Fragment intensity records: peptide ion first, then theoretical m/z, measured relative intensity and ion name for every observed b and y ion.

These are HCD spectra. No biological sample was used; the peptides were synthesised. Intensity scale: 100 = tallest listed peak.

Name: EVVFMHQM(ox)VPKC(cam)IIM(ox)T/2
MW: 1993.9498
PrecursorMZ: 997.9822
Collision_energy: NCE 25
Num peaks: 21
267.101 22 y2
328.187 6 b3
380.185 20 y3
475.255 12 b4
606.296 5 b5
653.300 9 y5
695.338 9 y11++
743.354 19 b6
808.393 21 b13++
834.392 26 y13++
864.935 45 b14++
871.413 14 b7
878.447 84 y7
883.927 7 y14++
938.453 44 b15++
977.516 5 y8
1018.448 17 b8
1117.517 100 b9
1124.551 7 y9
1252.610 9 y10
1389.669 14 y11

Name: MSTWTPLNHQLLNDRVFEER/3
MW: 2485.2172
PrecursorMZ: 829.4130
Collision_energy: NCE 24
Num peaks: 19
175.119 3 y1
219.080 4 b2
304.162 7 y2
320.127 2 b3
418.225 3 y6++
506.207 2 b4
607.254 6 b5
709.873 1 y11++
778.402 6 y12++
817.391 13 b7
835.424 5 y13++
835.442 5 y6
891.966 3 y14++
940.492 100 y15++
991.016 41 y16++
1084.056 17 y17++
1092.039 6 b18++
1134.580 5 y18++
1178.096 6 y19++

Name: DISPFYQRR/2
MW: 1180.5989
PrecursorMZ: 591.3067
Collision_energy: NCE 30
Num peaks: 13
175.119 10 y1
229.118 12 b2
316.150 4 b3
433.735 21 y6++
459.279 1 y3
477.251 21 y7++
533.793 100 y8++
560.271 1 b5
622.342 1 y4
769.410 1 y5
866.463 6 y6
953.495 3 y7
1007.495 4 b8

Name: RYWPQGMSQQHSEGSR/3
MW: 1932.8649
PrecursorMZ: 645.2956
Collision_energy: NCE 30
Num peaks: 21
175.119 31 y1
319.172 12 y3
336.657 38 y6++
394.696 28 b6++
448.215 19 y4
506.251 52 b3
508.231 42 y9++
535.247 100 y5
602.262 10 y11++
672.306 91 y6
714.818 32 y13++
731.362 24 b5
743.836 9 b12++
788.384 34 b6
800.365 32 y7
919.424 41 b7
928.423 9 y8
1006.456 9 b8
1015.455 33 y9
1134.515 14 b9
1262.573 14 b10

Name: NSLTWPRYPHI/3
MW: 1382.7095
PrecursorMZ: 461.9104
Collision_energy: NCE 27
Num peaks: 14
132.102 9 y1
202.082 23 b2
269.161 5 y2
315.166 9 b3
366.214 9 y3
391.719 51 y6++
484.759 58 y7++
529.277 4 y4
535.283 96 y8++
591.825 33 y9++
635.341 30 y10++
782.431 100 y6
968.510 11 y7
1069.558 10 y8

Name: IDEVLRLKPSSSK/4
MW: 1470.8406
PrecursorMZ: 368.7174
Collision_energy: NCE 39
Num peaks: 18
147.113 79 y1
229.118 13 b2
234.145 74 y2
253.134 33 y5++
321.177 63 y3
358.161 1 b3
372.236 2 y10+++
408.209 77 y4
451.775 7 y8++
457.229 3 b4
505.262 100 y5
508.317 28 y9++
557.851 33 y10++
622.372 6 y11++
633.357 6 y6
726.414 4 b6
746.441 5 y7
902.542 2 y8

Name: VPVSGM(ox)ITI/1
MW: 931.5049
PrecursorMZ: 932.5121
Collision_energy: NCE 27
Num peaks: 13
197.128 17 b2
296.197 9 b3
346.234 4 y3
383.229 19 b4
440.250 14 b5
493.269 4 y4
550.291 3 y5
587.286 88 b6
637.323 17 y6
700.370 100 b7
736.391 4 y7
801.417 36 b8
833.444 44 y8

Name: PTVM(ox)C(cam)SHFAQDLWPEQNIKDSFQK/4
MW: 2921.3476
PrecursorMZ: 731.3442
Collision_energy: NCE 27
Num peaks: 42
147.113 15 y1
199.108 21 b2
275.171 4 y2
298.176 3 b3
415.170 23 b7++
422.240 3 y3
433.243 3 y7++
488.704 21 b8++
507.256 3 y12+++
509.272 11 y4
524.223 19 b9++
554.293 11 y9++
583.293 3 y14+++
588.252 9 b10++
624.299 11 y5
645.766 70 b11++
667.341 100 y11++
702.308 43 b12++
752.394 18 y6
760.381 32 y12++
795.347 20 b13++
805.368 2 b20+++
816.923 13 y13++
826.722 3 y20+++
829.333 8 b7
843.874 3 b14++
865.478 5 y7
874.436 20 y14++
875.734 13 y21+++
883.402 2 b22+++
908.756 9 y22+++
938.465 11 y15++
942.439 17 y23+++
973.984 18 y16++
979.521 6 y8
1047.518 7 y17++
1107.579 5 y9
1236.622 5 y10
1290.524 3 b11
1333.675 27 y11
1403.608 6 b12
1589.688 4 b13

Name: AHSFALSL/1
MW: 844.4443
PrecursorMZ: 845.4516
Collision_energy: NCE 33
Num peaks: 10
132.102 1 y1
209.103 100 b2
219.134 7 y2
296.135 63 b3
332.218 2 y3
443.204 33 b4
514.241 68 b5
627.325 29 b6
714.357 8 b7
774.414 4 y7

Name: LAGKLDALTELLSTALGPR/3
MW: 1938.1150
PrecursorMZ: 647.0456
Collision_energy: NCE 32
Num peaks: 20
175.119 3 y1
185.128 8 b2
272.172 3 y2
329.193 30 y3
442.277 25 y4
483.329 4 b5
506.787 18 b10++
513.314 20 y5
563.329 10 b11++
598.356 8 b6
614.362 31 y6
669.393 10 b7
701.394 100 y7
782.477 15 b8
814.478 44 y8
883.525 7 b9
927.562 13 y9
1012.567 42 b10
1056.605 5 y10
1125.651 16 b11

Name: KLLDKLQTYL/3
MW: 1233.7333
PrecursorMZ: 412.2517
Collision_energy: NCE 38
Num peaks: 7
132.102 100 y1
242.186 18 b2
295.165 5 y2
355.270 16 b3
470.297 44 b4
598.392 13 b5
711.476 5 b6

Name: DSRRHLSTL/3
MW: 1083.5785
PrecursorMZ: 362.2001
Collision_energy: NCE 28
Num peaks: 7
132.102 100 y1
203.066 11 b2
233.150 26 y2
326.667 34 b5++
383.209 37 b6++
426.725 84 b7++
477.249 98 b8++

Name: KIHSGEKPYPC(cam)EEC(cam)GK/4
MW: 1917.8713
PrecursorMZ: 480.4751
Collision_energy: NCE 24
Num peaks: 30
147.113 9 y1
190.126 6 b3++
204.134 10 y2
233.642 4 b4++
326.674 4 b6++
347.522 11 b9+++
364.165 30 y3
379.245 18 b3
379.873 47 b10+++
433.217 41 b11+++
440.170 100 y7++
493.208 62 y4
514.218 15 y13+++
519.245 13 b13+++
520.780 65 b9++
559.905 7 y14+++
569.306 18 b10++
591.596 6 b15+++
597.599 29 y15+++
622.250 95 y5
649.322 18 b11++
652.341 8 b6
698.797 7 y11++
713.843 9 b12++
727.308 12 y12++
770.824 17 y13++
778.364 11 b13++
782.281 46 y6
879.333 25 y7
1139.450 6 y9

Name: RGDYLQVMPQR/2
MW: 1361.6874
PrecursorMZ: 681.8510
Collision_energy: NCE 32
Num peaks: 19
175.119 78 y1
214.130 6 b2
329.157 100 b3
367.185 8 b6++
400.230 36 y3
416.719 9 b7++
492.220 6 b4
531.271 13 y4
605.304 16 b5
630.339 16 y5
733.363 26 b6
758.398 15 y6
832.431 39 b7
871.482 19 y7
963.472 90 b8
1034.545 89 y8
1149.572 7 y9
1188.583 32 b10
1206.594 38 y10